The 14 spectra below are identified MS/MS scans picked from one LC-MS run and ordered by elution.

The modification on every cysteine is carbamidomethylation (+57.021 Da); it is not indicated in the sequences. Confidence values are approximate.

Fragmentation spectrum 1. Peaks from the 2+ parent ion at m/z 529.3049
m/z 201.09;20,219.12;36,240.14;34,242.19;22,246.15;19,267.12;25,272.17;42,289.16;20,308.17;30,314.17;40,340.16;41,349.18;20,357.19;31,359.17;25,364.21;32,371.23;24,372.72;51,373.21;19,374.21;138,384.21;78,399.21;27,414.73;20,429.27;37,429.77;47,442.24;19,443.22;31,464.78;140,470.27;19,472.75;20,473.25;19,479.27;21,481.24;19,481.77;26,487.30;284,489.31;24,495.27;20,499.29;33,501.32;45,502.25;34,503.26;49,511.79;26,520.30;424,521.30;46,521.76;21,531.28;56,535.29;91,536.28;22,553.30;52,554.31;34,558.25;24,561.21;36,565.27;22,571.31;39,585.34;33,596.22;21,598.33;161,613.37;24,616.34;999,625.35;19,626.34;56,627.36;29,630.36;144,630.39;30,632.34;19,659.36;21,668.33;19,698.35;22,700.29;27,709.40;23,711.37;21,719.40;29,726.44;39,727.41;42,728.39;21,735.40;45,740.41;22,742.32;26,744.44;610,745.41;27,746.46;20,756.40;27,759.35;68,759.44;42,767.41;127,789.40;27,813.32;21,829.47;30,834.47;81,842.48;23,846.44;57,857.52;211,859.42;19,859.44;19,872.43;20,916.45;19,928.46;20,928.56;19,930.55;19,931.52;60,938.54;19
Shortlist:
- EALKEIQAR (99%)
Mods: none
Peak labels: 246.15 = y2, 374.21 = y3, 487.30 = y4, 616.34 = y5, 744.44 = y6, 372.72 = y6++, 857.52 = y7, 429.27 = y7++, 928.56 = y8, 464.78 = y8++, 201.09 = b2, 314.17 = b3, 571.31 = b5, 357.19 = y3-NH3, 470.27 = y4-NH3, 598.33 = y5-H2O, 727.41 = y6-NH3, 364.21 = y6-NH3++, 553.30 = b5-H2O, 520.30 = prec-H2O++, 242.19 = internal-LK, 371.23 = internal-LKE, 499.29 = internal-KEIQ

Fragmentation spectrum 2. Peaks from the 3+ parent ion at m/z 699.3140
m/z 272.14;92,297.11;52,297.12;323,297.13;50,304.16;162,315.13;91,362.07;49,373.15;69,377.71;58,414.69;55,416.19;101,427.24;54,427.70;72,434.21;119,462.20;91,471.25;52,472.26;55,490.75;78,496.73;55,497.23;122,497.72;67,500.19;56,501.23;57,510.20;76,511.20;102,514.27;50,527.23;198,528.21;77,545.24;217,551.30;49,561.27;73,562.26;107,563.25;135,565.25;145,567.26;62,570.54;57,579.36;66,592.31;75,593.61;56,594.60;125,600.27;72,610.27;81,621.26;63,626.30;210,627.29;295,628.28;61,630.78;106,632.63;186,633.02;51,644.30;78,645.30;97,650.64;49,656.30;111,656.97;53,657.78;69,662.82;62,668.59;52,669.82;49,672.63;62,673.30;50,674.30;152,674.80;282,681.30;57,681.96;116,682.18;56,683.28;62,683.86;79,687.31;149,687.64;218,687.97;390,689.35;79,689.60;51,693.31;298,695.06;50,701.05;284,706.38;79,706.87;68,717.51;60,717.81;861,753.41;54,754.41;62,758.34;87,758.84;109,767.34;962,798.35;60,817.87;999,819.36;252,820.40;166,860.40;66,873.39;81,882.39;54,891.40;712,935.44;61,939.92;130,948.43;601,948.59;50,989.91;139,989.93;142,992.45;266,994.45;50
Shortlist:
- EANFTVSSMHGDMKQEER (99%)
Mods: none
Peak labels: 304.16 = y2, 561.27 = y4, 820.40 = y6, 935.44 = y7, 992.45 = y8, 496.73 = y8++, 565.25 = y9++, 630.78 = y10++, 674.30 = y11++, 717.81 = y12++, 767.34 = y13++, 817.87 = y14++, 891.40 = y15++, 948.43 = y16++, 632.63 = y16+++, 656.30 = y17+++, 315.13 = b3, 462.20 = b4, 563.25 = b5, 758.34 = y13-H2O++, 758.84 = y13-NH3++, 882.39 = y15-H2O++, 939.92 = y16-NH3++, 297.12 = b3-H2O, 545.24 = b5-H2O, 644.30 = b6-H2O, 819.36 = b8-NH3, 434.21 = a4, 693.31 = prec-H2O+++

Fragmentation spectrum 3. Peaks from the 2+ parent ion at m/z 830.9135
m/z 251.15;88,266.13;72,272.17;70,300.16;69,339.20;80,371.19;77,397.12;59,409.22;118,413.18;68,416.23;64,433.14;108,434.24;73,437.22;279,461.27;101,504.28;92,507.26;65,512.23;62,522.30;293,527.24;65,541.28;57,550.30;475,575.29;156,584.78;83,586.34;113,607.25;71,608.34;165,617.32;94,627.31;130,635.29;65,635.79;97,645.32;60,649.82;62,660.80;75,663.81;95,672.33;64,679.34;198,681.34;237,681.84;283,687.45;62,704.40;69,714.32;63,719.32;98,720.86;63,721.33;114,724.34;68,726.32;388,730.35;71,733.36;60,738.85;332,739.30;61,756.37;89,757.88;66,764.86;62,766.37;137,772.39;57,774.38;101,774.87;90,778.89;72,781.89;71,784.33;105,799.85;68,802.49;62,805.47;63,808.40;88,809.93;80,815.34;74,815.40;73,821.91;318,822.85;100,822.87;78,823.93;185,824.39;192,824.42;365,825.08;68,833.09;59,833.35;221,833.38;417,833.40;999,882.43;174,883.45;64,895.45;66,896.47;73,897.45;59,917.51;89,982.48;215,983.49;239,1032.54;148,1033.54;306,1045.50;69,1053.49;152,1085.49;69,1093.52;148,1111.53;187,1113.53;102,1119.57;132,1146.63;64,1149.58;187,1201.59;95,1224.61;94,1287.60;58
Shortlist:
- LADHIESGTEFSLNK (99%)
Mods: none
Peak labels: 461.27 = y4, 608.34 = y5, 895.45 = y8, 982.48 = y9, 1111.53 = y10, 1224.61 = y11, 681.34 = y12++, 738.85 = y13++, 774.38 = y14++, 300.16 = b3, 437.22 = b4, 550.30 = b5, 679.34 = b6, 766.37 = b7, 1053.49 = b10, 1287.60 = b12, 1093.52 = y10-H2O, 672.33 = y12-H2O++, 635.29 = b12-H2O++, 409.22 = a4, 522.30 = a5, 821.91 = prec-H2O++, 635.79 = b12-H2O++ 13C, 681.84 = y12++ 13C, 983.49 = y9 13C

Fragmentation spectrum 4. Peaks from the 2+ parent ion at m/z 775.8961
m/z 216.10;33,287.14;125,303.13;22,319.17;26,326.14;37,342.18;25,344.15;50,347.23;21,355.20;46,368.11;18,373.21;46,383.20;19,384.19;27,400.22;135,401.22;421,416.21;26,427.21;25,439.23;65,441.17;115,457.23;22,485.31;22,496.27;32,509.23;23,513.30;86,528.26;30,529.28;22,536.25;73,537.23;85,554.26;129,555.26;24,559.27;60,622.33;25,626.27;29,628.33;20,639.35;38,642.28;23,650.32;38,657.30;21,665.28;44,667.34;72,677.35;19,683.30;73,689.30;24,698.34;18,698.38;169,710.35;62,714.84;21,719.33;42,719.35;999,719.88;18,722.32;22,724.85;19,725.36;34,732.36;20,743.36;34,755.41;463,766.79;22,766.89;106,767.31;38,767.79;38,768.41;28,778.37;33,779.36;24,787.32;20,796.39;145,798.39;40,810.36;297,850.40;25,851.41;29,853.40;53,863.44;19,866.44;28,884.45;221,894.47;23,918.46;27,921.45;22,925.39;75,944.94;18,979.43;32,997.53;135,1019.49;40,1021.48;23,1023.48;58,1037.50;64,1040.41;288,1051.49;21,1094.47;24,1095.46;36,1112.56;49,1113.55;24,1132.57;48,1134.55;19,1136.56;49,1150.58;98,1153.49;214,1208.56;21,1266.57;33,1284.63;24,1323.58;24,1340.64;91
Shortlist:
- LPGGNDLEGPSIPER (99%)
Mods: none
Peak labels: 401.22 = y3, 698.38 = y6, 755.41 = y7, 884.45 = y8, 997.53 = y9, 1112.56 = y10, 1340.64 = y13, 719.35 = y14++, 439.23 = b5, 554.26 = b6, 667.34 = b7, 796.39 = b8, 853.40 = b9, 1037.50 = b11, 1150.58 = b12, 287.14 = y2-NH3, 384.19 = y3-NH3, 866.44 = y8-H2O, 710.35 = y14-H2O++, 536.25 = b6-H2O, 537.23 = b6-NH3, 650.32 = b7-NH3, 778.37 = b8-H2O, 779.36 = b8-NH3, 1019.49 = b11-H2O, 1132.57 = b12-H2O, 639.35 = a7, 766.89 = prec-H2O++, 326.14 = internal-PGGN, 355.20 = internal-GPSI, 441.17 = internal-PGGND

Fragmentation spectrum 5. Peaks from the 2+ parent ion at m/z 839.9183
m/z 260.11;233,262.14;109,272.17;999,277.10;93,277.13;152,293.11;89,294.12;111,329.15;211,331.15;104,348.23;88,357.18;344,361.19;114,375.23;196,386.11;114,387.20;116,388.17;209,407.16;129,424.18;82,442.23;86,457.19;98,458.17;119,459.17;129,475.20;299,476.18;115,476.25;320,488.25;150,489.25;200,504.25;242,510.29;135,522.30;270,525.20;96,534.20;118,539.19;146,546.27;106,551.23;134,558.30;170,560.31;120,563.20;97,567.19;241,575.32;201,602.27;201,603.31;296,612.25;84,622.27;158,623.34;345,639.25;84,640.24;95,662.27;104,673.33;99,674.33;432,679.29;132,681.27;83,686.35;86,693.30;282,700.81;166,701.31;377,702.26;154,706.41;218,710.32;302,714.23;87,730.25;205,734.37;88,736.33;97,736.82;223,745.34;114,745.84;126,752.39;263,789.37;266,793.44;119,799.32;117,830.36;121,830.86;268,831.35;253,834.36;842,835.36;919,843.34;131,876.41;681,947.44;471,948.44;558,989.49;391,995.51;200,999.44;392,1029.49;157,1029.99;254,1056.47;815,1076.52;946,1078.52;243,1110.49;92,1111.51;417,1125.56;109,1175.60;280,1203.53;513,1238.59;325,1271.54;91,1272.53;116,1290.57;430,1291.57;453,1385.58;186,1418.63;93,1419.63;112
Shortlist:
- LDQFVSISDNDGQIK (99%)
Mods: none
Peak labels: 560.31 = y5, 789.37 = y7, 876.41 = y8, 989.49 = y9, 1076.52 = y10, 1175.60 = y11, 357.18 = b3, 504.25 = b4, 603.31 = b5, 1291.57 = b12, 1419.63 = b13, 673.33 = b6-NH3, 476.25 = a4, 575.32 = a5
Further peaks fit a co-eluting peptide: GMAQSFGCSETFLDK (2+), giving 262.14 = y2, 375.23 = y3, 388.17 = b4, 475.20 = b5, 622.27 = b6, 623.34 = y5, 752.39 = y6, 999.44 = y8, 1056.47 = y9, 1203.53 = y10, 1290.57 = y11, 1418.63 = y12

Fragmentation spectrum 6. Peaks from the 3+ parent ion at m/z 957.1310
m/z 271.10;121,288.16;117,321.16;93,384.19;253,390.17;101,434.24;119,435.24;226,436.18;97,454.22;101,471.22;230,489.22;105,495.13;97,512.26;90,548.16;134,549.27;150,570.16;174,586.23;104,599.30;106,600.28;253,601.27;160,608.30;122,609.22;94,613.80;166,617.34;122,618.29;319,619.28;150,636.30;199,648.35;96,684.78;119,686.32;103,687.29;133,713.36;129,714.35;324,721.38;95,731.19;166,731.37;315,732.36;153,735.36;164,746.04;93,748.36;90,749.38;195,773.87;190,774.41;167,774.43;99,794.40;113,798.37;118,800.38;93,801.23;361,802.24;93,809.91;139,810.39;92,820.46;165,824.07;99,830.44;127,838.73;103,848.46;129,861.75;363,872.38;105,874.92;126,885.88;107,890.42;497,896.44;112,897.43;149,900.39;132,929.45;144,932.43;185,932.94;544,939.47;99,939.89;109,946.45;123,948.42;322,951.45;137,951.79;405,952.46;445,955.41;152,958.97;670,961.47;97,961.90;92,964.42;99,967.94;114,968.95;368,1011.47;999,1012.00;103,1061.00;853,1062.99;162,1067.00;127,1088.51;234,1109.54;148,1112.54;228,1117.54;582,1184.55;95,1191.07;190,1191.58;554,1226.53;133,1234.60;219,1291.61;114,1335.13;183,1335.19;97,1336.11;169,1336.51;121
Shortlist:
- SISNSFLVSADMAHAIHPNYSSLHDR (99%)
Mods: none
Peak labels: 714.35 = y6, 1088.51 = y9, 773.87 = y13++, 874.92 = y15++, 932.43 = y16++, 967.94 = y17++, 1011.47 = y18++, 1061.00 = y19++, 1117.54 = y20++, 1191.07 = y21++, 1234.60 = y22++, 1291.61 = y23++, 1335.13 = y24++, 890.42 = y24+++, 288.16 = b3, 489.22 = b5, 636.30 = b6, 749.38 = b7, 848.46 = b8, 800.38 = y14-H2O++, 384.19 = b4-H2O, 471.22 = b5-H2O, 618.29 = b6-H2O, 619.28 = b6-NH3, 731.37 = b7-H2O, 732.36 = b7-NH3, 830.44 = b8-H2O, 608.30 = a6, 820.46 = a8, 951.45 = prec-NH3+++, 436.18 = internal-SNSF, 951.79 = prec-NH3+++ 13C

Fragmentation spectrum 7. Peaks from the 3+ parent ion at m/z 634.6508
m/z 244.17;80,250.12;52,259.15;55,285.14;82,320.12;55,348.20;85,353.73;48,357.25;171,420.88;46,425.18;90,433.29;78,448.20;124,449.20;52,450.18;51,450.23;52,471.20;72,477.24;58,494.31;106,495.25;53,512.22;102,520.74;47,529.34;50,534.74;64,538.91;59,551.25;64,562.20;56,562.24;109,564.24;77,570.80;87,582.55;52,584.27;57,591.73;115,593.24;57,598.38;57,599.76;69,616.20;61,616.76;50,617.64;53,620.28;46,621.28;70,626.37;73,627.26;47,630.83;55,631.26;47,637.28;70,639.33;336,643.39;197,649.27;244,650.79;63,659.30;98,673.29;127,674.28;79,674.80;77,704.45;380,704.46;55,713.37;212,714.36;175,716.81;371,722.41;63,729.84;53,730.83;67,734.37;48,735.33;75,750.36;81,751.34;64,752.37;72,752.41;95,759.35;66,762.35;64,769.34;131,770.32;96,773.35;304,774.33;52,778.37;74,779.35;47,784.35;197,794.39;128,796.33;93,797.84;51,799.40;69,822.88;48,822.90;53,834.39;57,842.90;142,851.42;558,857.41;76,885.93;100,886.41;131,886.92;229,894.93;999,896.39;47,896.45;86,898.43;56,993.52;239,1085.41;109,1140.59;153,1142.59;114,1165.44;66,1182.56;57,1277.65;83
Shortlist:
- LSNYFHFCEPIHLPK (99%)
Mods: only the fixed ones
Peak labels: 244.17 = y2, 357.25 = y3, 494.31 = y4, 704.45 = y6, 993.52 = y8, 1140.59 = y9, 570.80 = y9++, 1277.65 = y10, 639.33 = y10++, 794.39 = y12++, 851.42 = y13++, 894.93 = y14++, 762.35 = b6, 599.76 = b9++, 773.35 = b12++, 842.90 = y13-NH3++, 885.93 = y14-H2O++, 886.41 = y14-NH3++, 348.20 = internal-PIH, 425.18 = internal-NYF, 448.20 = internal-YFH, 477.24 = internal-EPIH, 562.24 = internal-NYFH

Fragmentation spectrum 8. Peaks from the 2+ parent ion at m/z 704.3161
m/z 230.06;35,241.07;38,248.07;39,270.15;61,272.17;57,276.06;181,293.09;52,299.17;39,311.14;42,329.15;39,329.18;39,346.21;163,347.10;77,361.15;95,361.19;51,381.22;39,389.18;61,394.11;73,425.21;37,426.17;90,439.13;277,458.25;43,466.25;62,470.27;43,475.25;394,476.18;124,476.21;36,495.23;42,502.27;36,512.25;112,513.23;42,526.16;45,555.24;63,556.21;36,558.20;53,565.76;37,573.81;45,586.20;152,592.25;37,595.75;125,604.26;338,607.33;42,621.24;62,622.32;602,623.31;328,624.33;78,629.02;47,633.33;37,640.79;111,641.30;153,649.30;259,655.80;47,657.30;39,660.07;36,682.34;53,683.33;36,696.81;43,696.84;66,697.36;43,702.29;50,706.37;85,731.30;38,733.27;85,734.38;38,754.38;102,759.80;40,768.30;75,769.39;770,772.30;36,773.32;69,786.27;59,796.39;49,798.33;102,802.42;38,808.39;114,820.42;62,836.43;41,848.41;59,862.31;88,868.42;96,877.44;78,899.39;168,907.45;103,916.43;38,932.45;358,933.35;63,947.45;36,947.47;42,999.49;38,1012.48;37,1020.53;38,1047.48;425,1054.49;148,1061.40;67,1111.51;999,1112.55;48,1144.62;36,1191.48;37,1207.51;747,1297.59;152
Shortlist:
- SICDYFFEAQK (99%)
Mods: only the fixed ones
Peak labels: 346.21 = y3, 475.25 = y4, 622.32 = y5, 769.39 = y6, 932.45 = y7, 1047.48 = y8, 1207.51 = y9, 604.26 = y9++, 361.15 = b3, 476.18 = b4, 329.18 = y3-NH3, 595.75 = y9-NH3++, 621.24 = b5-H2O, 768.30 = b6-H2O, 329.15 = internal-EAQ, 426.17 = internal-DYF, 439.13 = internal-CDY, 476.21 = internal-FEAQ, 586.20 = internal-CDYF

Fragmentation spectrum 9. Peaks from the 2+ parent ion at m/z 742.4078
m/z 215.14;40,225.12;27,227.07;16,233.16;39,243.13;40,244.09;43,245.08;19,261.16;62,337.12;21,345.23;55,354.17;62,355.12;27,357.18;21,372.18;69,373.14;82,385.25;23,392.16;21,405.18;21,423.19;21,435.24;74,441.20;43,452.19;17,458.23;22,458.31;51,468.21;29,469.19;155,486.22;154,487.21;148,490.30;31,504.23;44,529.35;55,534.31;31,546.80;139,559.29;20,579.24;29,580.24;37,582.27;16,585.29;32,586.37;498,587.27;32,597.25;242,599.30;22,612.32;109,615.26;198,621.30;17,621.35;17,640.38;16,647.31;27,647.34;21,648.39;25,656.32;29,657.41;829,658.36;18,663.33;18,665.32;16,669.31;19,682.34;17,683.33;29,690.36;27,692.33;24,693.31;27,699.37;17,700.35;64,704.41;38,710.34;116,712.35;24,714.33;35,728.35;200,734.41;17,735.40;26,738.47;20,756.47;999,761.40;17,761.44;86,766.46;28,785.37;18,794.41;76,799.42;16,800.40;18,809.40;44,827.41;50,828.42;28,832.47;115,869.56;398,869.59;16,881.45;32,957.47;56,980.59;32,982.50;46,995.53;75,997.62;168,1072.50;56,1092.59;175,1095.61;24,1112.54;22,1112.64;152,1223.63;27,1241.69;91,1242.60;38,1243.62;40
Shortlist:
- ELEDQIVAGAIGLR (99%)
Mods: none
Peak labels: 345.23 = y3, 458.31 = y4, 529.35 = y5, 586.37 = y6, 657.41 = y7, 756.47 = y8, 869.56 = y9, 997.62 = y10, 1112.64 = y11, 1241.69 = y12, 621.35 = y12++, 243.13 = b2, 372.18 = b3, 615.26 = b5, 728.35 = b6, 640.38 = y7-NH3, 980.59 = y10-NH3, 1095.61 = y11-NH3, 225.12 = b2-H2O, 354.17 = b3-H2O, 469.19 = b4-H2O, 597.25 = b5-H2O, 710.34 = b6-H2O, 809.40 = b7-H2O, 215.14 = a2, 587.27 = a5, 700.35 = a6, 244.09 = internal-DQ, 245.08 = internal-ED, 355.12 = internal-EDQ-H2O, 357.18 = internal-DQI, 373.14 = internal-EDQ, 486.22 = internal-LEDQ

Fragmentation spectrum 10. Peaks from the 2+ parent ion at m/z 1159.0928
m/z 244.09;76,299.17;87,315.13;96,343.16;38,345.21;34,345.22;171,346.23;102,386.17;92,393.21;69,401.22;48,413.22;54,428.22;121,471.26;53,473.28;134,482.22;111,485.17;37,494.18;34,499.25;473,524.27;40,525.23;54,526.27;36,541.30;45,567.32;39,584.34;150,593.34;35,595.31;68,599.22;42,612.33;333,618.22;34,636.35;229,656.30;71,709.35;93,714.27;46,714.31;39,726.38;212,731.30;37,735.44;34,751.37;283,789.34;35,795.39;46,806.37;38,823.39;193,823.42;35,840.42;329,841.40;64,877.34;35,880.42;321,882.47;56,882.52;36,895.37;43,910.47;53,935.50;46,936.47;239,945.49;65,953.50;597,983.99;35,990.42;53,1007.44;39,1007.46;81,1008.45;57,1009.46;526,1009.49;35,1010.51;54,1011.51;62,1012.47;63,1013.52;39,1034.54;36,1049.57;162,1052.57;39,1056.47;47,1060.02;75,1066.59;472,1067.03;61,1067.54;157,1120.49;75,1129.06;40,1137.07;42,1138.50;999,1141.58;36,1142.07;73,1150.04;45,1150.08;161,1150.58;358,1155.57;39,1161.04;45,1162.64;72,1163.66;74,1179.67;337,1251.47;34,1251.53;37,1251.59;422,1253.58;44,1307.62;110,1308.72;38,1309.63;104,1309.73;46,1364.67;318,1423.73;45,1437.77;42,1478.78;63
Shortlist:
- AINEALNNLLIEEEDYQGLR (99%)
Mods: none
Peak labels: 345.22 = y3, 473.28 = y4, 636.35 = y5, 751.37 = y6, 880.42 = y7, 1009.46 = y8, 1138.50 = y9, 1251.59 = y10, 1364.67 = y11, 945.49 = y16++, 1067.03 = y18++, 299.17 = b3, 428.22 = b4, 499.25 = b5, 612.33 = b6, 726.38 = b7, 840.42 = b8, 953.50 = b9, 1066.59 = b10, 1179.67 = b11, 1308.72 = b12, 1437.77 = b13, 1120.49 = y9-H2O, 482.22 = b5-NH3, 595.31 = b6-NH3, 709.35 = b7-NH3, 823.39 = b8-NH3, 935.50 = b9-H2O, 936.47 = b9-NH3, 1049.57 = b10-NH3, 1162.64 = b11-NH3, 471.26 = a5, 584.34 = a6, 1150.08 = prec-H2O++, 1150.58 = prec-NH3++, 315.13 = internal-NEA, 413.22 = internal-ALNN, 1309.73 = b12 13C

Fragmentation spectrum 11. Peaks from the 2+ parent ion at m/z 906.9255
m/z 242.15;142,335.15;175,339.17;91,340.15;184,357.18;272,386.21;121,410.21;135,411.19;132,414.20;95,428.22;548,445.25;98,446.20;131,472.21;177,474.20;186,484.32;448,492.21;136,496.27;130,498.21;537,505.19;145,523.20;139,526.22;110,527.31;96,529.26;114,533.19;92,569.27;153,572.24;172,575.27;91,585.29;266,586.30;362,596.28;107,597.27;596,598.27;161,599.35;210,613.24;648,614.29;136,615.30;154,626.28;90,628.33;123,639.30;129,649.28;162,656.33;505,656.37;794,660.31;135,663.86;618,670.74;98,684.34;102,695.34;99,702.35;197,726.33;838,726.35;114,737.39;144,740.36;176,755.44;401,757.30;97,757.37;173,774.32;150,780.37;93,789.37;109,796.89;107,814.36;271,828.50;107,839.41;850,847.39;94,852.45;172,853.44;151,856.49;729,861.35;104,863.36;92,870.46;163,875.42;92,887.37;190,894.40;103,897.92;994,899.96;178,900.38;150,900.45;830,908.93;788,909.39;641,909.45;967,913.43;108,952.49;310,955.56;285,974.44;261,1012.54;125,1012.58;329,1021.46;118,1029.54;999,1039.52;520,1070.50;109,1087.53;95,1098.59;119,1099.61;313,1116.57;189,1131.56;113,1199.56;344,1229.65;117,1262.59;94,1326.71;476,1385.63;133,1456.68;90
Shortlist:
- QLDAWCSLILDYCR (99%)
Mods: only the fixed ones
Peak labels: 335.15 = y2, 498.21 = y3, 613.24 = y4, 726.33 = y5, 839.41 = y6, 952.49 = y7, 1039.52 = y8, 1199.56 = y9, 1385.63 = y10, 1456.68 = y11, 242.15 = b2, 357.18 = b3, 428.22 = b4, 614.29 = b5, 774.32 = b6, 861.35 = b7, 974.44 = b8, 1087.53 = b9, 339.17 = b3-H2O, 340.15 = b3-NH3, 410.21 = b4-H2O, 411.19 = b4-NH3, 596.28 = b5-H2O, 597.27 = b5-NH3, 757.30 = b6-NH3, 1070.50 = b9-NH3, 586.30 = a5, 897.92 = prec-H2O++, 533.19 = internal-DAWC
Further peaks fit a co-eluting peptide: LENDLATIQVYEETSGVTVGDPVLR (3+), giving 472.21 = b4, 484.32 = y4, 585.29 = b5, 599.35 = y5, 656.33 = b6, 656.37 = y6, 755.44 = y7, 757.37 = b7, 856.49 = y8, 870.46 = b8, 955.56 = y9, 1012.58 = y10, 1099.61 = y11

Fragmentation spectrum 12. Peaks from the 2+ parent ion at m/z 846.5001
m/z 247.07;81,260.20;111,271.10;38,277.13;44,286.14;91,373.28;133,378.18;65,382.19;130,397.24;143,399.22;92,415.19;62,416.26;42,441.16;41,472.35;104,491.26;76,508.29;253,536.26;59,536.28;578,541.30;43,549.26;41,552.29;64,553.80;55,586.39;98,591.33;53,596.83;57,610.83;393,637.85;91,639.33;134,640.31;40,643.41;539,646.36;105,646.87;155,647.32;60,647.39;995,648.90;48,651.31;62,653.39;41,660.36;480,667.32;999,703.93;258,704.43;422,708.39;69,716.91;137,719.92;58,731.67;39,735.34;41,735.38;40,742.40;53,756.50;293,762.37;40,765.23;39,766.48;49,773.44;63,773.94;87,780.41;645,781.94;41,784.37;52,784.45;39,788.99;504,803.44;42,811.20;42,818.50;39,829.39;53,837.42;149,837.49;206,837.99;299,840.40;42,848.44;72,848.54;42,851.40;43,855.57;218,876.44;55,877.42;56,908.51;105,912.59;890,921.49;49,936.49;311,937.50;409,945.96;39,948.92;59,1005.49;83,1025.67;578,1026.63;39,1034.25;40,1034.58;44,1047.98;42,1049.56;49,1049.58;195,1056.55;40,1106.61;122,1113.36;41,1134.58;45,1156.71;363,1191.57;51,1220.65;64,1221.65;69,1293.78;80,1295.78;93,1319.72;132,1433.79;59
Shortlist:
- DGILHMLGVIGNVLIK (99%)
Mods: none
Peak labels: 260.20 = y2, 373.28 = y3, 472.35 = y4, 586.39 = y5, 643.41 = y6, 756.50 = y7, 855.57 = y8, 912.59 = y9, 1025.67 = y10, 1156.71 = y11, 1293.78 = y12, 647.39 = y12++, 703.93 = y13++, 788.99 = y15++, 286.14 = b3, 399.22 = b4, 536.28 = b5, 667.32 = b6, 780.41 = b7, 837.42 = b8, 936.49 = b9, 1049.58 = b10, 1106.61 = b11, 553.80 = b11++, 1220.65 = b12, 610.83 = b12++, 1319.72 = b13, 660.36 = b13++, 716.91 = b14++, 773.44 = b15++, 708.39 = b14-NH3++, 508.29 = a5, 639.33 = a6, 908.51 = a9, 837.49 = prec-H2O++, 837.99 = prec-NH3++, 382.19 = internal-LHM, 704.43 = y13++ 13C, 773.94 = b15++ 13C, 1221.65 = b12 13C

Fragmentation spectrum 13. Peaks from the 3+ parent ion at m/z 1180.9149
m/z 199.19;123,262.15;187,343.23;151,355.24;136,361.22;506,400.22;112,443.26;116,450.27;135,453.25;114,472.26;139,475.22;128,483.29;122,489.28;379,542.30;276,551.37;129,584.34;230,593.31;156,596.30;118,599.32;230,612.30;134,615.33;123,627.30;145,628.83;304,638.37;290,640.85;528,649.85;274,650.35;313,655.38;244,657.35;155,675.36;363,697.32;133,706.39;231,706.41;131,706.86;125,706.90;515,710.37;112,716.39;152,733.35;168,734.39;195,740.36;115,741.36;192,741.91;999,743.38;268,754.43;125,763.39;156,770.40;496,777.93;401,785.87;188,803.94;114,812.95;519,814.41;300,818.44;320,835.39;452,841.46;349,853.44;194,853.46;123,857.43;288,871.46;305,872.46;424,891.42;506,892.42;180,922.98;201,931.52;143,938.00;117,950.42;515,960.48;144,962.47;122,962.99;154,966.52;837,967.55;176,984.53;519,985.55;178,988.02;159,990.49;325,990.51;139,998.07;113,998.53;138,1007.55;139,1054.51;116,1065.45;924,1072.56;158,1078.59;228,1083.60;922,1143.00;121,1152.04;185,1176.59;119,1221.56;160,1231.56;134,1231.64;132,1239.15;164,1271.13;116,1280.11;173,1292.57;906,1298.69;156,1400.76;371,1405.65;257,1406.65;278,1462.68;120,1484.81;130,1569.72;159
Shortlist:
- LIQQTADTIVATGLAAAGYQYVNLDDCWQVSR (99%)
Mods: only the fixed ones; Protein: Alpha-galactosidase (EDS130_LOCUS21748, A0A814RNH9)
Peak labels: 262.15 = y2, 361.22 = y3, 489.28 = y4, 675.36 = y5, 835.39 = y6, 950.42 = y7, 1065.45 = y8, 1292.57 = y10, 355.24 = b3, 483.29 = b4, 584.34 = b5, 655.38 = b6, 770.40 = b7, 871.46 = b8, 984.53 = b9, 1083.60 = b10, 657.35 = y5-H2O, 853.44 = b8-H2O, 966.52 = b9-H2O

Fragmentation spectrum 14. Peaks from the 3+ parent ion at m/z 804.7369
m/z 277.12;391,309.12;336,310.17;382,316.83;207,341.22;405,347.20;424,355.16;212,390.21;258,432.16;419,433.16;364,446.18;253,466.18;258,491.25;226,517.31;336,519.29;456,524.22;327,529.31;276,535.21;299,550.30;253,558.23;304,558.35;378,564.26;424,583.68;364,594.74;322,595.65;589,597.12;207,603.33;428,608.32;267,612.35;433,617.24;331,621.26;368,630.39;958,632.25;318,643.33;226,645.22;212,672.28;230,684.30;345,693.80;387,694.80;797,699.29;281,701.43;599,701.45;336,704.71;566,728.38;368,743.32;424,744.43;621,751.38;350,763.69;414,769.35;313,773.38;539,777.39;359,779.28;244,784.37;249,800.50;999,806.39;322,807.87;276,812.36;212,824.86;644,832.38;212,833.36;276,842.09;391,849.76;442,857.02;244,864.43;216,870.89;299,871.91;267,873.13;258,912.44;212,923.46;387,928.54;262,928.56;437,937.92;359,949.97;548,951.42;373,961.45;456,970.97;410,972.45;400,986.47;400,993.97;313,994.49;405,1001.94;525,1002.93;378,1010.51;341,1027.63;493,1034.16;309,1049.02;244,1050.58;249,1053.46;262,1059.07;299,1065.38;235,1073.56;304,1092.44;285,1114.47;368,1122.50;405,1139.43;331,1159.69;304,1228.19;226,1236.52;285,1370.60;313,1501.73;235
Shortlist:
- FVECYIAEQNMVQVAIGIATR (90%)
Mods: only the fixed ones
Peak labels: 347.20 = y3, 517.31 = y5, 630.39 = y6, 701.43 = y7, 800.50 = y8, 928.56 = y9, 1027.63 = y10, 699.29 = b5, 812.36 = b6, 1010.51 = y18-NH3++, 1122.50 = b9-H2O, 1236.52 = b10-H2O, 784.37 = a6

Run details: The biological material was derived from Adineta vaga. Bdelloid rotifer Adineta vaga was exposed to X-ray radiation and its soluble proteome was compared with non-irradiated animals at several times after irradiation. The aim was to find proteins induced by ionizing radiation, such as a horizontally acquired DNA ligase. Conditions of this sample: material: whole animal soluble protein extract. The digest was prepared with trypsin. Acquisition instrument: timsTOF Pro.